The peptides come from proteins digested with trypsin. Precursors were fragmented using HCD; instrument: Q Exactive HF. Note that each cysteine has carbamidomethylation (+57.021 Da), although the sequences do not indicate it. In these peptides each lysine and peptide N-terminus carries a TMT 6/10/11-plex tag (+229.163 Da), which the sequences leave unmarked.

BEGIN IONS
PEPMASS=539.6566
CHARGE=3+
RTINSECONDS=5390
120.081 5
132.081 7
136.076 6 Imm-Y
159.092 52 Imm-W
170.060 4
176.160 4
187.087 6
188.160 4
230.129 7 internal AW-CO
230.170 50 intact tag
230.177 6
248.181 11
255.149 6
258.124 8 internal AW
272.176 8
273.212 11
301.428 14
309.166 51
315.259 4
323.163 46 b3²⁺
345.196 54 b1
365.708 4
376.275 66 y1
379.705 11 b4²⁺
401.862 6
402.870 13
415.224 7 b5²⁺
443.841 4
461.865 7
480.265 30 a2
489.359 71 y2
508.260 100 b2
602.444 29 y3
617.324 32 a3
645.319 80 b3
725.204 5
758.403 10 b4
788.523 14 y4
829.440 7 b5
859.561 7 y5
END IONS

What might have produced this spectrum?
DYHLAWLLK (prob. 99%)

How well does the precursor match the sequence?
The calculated value is m/z 539.6570, and the resulting error is -0.8 ppm.

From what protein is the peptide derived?
F-box only protein 25 (Fbxo25, A0A1B0GRC8), residues 328 to 336.